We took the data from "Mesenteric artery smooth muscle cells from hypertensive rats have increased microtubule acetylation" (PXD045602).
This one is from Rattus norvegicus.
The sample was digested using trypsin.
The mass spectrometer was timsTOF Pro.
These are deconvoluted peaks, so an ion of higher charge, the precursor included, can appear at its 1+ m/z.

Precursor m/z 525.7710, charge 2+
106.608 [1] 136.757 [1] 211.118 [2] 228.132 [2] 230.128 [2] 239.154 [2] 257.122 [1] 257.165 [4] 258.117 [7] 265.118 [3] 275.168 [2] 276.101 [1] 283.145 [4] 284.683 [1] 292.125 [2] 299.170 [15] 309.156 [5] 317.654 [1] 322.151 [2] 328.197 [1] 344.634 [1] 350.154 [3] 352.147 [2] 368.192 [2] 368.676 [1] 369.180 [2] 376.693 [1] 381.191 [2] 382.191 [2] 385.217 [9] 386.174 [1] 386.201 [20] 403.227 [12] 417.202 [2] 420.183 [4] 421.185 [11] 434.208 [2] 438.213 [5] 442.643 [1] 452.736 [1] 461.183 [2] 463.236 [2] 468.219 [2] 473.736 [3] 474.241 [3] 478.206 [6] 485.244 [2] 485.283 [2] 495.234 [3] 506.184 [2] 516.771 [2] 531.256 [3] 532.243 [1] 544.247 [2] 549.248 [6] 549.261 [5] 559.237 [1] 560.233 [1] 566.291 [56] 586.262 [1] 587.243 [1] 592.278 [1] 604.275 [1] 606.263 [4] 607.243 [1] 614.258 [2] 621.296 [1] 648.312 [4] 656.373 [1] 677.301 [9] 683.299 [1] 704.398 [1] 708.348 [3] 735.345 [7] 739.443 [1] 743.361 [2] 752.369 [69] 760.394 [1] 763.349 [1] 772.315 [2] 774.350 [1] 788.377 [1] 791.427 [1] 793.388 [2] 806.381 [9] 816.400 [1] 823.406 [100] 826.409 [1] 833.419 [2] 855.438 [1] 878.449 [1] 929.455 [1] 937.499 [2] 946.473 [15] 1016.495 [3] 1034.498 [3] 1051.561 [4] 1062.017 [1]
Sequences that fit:
1. NIAWYQQK [98%]
Calculated mass: 1049.5294 Da
Mass error: -1.9 ppm
Matched intensity: 67%
Order not fixed by the main ion series: N1-I2, Q7-K8
Ion assignments:
* 228.13 = b2
* 257.12 = internal QQ
* 275.17 = y2
* 292.13 = internal YQ
* 299.17 = b3
* 376.69 = y5^2+
* 385.22 = y3-H2O
* 386.20 = y3-NH3
* 403.23 = y3
* 420.18 = internal YQQ
* 421.19 = internal AWY
* 468.22 = b4-NH3
* 478.21 = internal WYQ
* 485.24 = b4
* 516.77 = precursor-H2O^2+
* 549.26 = y4-NH3
* 566.29 = y4
* 606.26 = internal WYQQ
* 648.31 = b5
* 735.35 = y5-NH3
* 752.37 = y5
* 806.38 = y6-NH3
* 823.41 = y6